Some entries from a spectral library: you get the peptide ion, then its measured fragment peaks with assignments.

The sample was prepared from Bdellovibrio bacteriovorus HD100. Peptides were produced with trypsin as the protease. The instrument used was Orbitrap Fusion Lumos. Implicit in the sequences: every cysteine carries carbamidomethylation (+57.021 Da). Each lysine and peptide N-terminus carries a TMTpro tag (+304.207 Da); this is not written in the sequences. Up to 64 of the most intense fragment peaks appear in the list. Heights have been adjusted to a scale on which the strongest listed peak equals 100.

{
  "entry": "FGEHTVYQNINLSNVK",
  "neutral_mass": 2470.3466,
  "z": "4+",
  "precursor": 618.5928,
  "peakList": {"159.091": 17,"200.140": [5, "internal NI-CO"],"202.082": [5, "internal SN"],"226.082": 3,"226.818": 35,"228.134": [10, "internal NI"],"230.169": 6,"233.180": 4,"267.081": 3,"292.129": [5, "internal YQ"],"297.157": 3,"305.214": [13, "tag ion"],"311.172": 3,"323.226": 8,"371.239": 3,"374.206": 3,"376.251": 9,"388.206": [20, "b4++"],"388.288": 3,"429.724": [32, "b5-H2O++"],"438.730": [45, "b5++"],"451.319": [100, "y1"],"479.258": [35, "b6-H2O++"],"488.264": [42, "b6++"],"532.339": 23,"550.387": [24, "y2"],"555.797": 12,"569.795": [43, "b7++"],"578.308": 10,"580.283": 11,"591.377": 10,"633.825": [44, "b8++"],"638.347": [21, "b3"],"664.431": [24, "y3"],"676.849": 14,"690.846": [64, "b9++"],"734.439": [8, "y4-NH3"],"745.270": 5,"747.388": [22, "b10++"],"751.462": [22, "y4"],"752.368": 11,"764.389": 8,"775.406": [8, "b4"],"796.418": 5,"804.412": [15, "b11++"],"806.466": 11,"823.403": 11,"845.475": 5,"846.462": 18,"861.456": 3,"876.457": [7, "b5"],"905.534": 5,"915.501": 3,"950.475": 4,"961.563": [3, "y6-NH3"],"975.517": [11, "b6"],"1009.474": 3,"1066.499": 5,"1138.585": [5, "b7"],"1148.764": 3,"2188.403": 2,"2211.370": 3}
}
Certainty: firm, 99%